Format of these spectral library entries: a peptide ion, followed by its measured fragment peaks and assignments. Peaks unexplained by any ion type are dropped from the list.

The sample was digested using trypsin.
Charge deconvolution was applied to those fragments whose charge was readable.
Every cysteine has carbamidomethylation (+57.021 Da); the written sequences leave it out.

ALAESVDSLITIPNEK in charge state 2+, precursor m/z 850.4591
<pre>
129.102: 15 [y1-H2O]
130.086: 6 [y1-NH3]
147.113: 13 [y1]
157.133: 13 [a2]
185.128: 18 [b2]
256.165: 10 [b3]
487.251: 100 [y4]
600.331: 7 [y5]
668.324: 10 [b7-H2O]
701.386: 14 [y6]
814.459: 8 [y7]
1129.597: 8 [y10]
</pre>
Est. probability: 0.99

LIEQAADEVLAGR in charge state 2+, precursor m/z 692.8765
<pre>
101.071: 11 [immonium Q]
129.066: 10 [AG internal]
175.119: 19 [y1]
199.180: 85 [a2]
227.175: 41 [b2]
232.140: 13 [y2]
240.098: 20 [EQ-H2O internal]
242.150: 11 [LAG internal]
258.108: 14 [EQ internal]
303.178: 20 [y3]
356.217: 9 [b3]
416.262: 24 [y4]
515.335: 17 [y5]
609.327: 29 [b6-NH3]
644.374: 39 [y6]
759.399: 51 [y7]
830.437: 86 [y8]
901.474: 100 [y9]
1011.521: 12 [y10-H2O]
1029.530: 45 [y10]
1140.560: 11 [y11-H2O]
1158.573: 82 [y11]
</pre>
Est. probability: 0.99

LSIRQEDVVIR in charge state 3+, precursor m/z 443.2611
<pre>
101.071: 7 [immonium Q]
102.056: 5 [immonium E]
173.128: 11 [a2]
175.119: 19 [y1]
201.123: 12 [b2]
288.204: 7 [y2]
387.271: 10 [y3]
486.340: 15 [y4]
507.787: 6 [y8++]
842.437: 9 [b7]
1127.655: 35 [y9]
1196.669: 12 [y10-H2O]
1214.684: 100 [y10]
</pre>
Est. probability: 0.99

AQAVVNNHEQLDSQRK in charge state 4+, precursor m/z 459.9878
<pre>
102.056: 5 [immonium E]
110.072: 30 [immonium H]
129.103: 100 [y1-H2O]
130.087: 33 [y1-NH3]
147.113: 46 [y1]
183.076: 13 [b2-NH3]
200.103: 15 [b2]
518.301: 12 [y4]
633.335: 11 [y5]
874.467: 8 [y7]
1140.570: 11 [y9]
1254.631: 9 [y10]
1368.659: 13 [y11]
1467.726: 18 [y12]
</pre>
Est. probability: 0.99